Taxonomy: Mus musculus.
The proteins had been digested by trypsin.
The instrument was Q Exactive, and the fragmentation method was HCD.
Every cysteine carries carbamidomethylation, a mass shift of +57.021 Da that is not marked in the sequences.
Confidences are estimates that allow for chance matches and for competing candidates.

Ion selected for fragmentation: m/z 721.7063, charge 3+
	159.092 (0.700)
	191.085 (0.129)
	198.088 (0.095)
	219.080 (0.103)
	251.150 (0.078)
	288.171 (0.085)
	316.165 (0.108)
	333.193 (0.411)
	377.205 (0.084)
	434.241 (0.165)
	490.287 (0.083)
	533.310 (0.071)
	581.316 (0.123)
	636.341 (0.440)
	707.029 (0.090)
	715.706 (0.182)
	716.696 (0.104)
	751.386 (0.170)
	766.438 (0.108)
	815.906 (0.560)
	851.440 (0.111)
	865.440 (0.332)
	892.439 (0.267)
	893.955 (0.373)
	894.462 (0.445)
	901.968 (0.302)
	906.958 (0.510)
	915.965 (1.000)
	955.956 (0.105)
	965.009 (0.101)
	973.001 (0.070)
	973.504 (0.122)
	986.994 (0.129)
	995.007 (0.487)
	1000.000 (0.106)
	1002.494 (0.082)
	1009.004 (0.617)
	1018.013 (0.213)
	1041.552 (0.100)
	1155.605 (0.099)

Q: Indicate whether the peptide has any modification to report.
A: No modification to report.

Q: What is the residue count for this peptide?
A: It has 17 residues.

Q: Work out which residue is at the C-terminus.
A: K = lysine.

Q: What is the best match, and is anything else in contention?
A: SMLFQRELRPNEEVTWK (confident, 98%)

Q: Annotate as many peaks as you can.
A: 333.193 -> y_2, 434.241 -> y_3, 533.310 -> y_4, 1002.494 -> y_8, 636.341 -> y_10++, 219.080 -> b_2, 892.439 -> b_7, 581.316 -> b_9++, 751.386 -> b_12++, 815.906 -> b_13++, 865.440 -> b_14++, 915.965 -> b_15++, 1009.004 -> b_16++, 316.165 -> y_2-NH3, 906.958 -> b_15-H2O++, 1000.000 -> b_16-H2O++, 191.085 -> a_2, 715.706 -> parent-H2O+++, 159.092 -> immonium W

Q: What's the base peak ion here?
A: The ion b_15++ accounts for m/z 915.965: the first 15 residues (SMLFQRELRPNEEVT), charge 2+.

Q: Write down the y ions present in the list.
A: y2, y3, y4, y8 and y10.